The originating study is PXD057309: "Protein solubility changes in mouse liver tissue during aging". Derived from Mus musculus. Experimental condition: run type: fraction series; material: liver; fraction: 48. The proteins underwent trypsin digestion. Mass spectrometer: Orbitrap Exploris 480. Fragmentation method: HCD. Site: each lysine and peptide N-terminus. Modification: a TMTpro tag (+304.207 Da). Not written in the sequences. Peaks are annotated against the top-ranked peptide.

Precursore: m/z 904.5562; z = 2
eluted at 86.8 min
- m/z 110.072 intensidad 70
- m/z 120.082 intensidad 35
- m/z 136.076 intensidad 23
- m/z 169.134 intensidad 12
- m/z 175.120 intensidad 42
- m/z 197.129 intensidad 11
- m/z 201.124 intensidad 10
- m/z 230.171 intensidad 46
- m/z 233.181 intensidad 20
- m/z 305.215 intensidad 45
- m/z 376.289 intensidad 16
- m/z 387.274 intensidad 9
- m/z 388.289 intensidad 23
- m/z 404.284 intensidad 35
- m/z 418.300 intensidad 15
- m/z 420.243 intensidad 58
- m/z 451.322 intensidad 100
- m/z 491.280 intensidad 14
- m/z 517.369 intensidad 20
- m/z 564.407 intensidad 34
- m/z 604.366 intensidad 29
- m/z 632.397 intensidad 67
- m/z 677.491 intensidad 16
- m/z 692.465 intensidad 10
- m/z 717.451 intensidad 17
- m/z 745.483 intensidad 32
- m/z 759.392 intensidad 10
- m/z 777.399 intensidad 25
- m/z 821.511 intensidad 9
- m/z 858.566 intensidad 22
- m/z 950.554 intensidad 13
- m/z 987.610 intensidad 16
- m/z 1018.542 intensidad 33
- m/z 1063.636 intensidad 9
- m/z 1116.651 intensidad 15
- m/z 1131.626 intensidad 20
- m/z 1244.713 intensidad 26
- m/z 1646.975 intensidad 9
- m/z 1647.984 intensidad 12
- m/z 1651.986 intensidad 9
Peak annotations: 451.322 is y1 +K | 564.407 is y2 +I | 692.465 is y3 +Q | 821.511 is y4 +E | 950.554 is y5 +E | 1063.636 is y6 +I | 404.284 is b1 +V | 517.369 is b2 +L | 632.397 is b3 +D | 745.483 is b4 +I | 858.566 is b5 +I | 987.610 is b6 +E | 1116.651 is b7 +E | 1244.713 is b8 +Q | 376.289 is a1 | 305.215 is tag ion
Rank 1: VLDIIEEQIK 0.99
Elemental formula: C70[13C]14H144N14[15N]4O24
Calculated mass: 1807.0952 Da
Precursor error: +1.5 ppm
Intensity explained: 45%
Bond coverage: 9 of 9
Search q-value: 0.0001
Protein: Apolipoprotein B-100 (Apob, E9Q414)
Location: 4250-4259
Observed mass: 1807.098 Da
Residues whose order the peaks leave open: none